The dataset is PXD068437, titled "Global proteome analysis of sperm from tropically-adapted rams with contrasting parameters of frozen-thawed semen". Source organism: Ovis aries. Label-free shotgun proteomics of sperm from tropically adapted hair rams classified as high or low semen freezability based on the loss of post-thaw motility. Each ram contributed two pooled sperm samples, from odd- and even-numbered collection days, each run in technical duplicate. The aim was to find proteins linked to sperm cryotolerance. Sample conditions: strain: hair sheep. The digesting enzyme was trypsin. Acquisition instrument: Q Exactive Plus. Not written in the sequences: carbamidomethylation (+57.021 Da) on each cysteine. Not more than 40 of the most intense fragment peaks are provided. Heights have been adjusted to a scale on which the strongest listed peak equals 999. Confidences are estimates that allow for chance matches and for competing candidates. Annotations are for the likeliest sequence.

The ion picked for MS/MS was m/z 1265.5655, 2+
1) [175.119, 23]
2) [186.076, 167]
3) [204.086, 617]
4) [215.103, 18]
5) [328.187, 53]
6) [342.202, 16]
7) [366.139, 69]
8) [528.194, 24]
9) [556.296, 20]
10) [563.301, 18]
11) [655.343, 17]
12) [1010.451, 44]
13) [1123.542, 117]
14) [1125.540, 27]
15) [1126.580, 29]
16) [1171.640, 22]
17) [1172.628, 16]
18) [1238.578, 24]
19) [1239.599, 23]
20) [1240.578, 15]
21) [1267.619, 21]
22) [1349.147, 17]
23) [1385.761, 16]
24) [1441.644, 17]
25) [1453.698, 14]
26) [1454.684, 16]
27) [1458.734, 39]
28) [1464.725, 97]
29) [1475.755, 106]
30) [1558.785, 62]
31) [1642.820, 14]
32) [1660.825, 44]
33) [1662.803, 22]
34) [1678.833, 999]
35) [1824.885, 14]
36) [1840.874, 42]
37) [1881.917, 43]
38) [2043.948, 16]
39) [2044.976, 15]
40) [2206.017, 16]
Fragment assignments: 175.119: y1+, 186.076: HexNAc-H2O oxonium, 204.086: HexNAc oxonium, 215.103: b2+, 328.187: b3+, 342.202: internal-DLI, 366.139: HexHexNAc oxonium, 528.194: Hex2HexNAc oxonium, 556.296: b5+, 1475.755: Y0+, 1678.833: Y1+, 1881.917: Y2+, 2043.948: Y3+, 2206.017: Y4+
Candidate sequences:
* VDLIDLGLCNSTR with an N-glycan of about 1054 Da, composition not settled [0.90]
Measured neutral mass: 2529.116 Da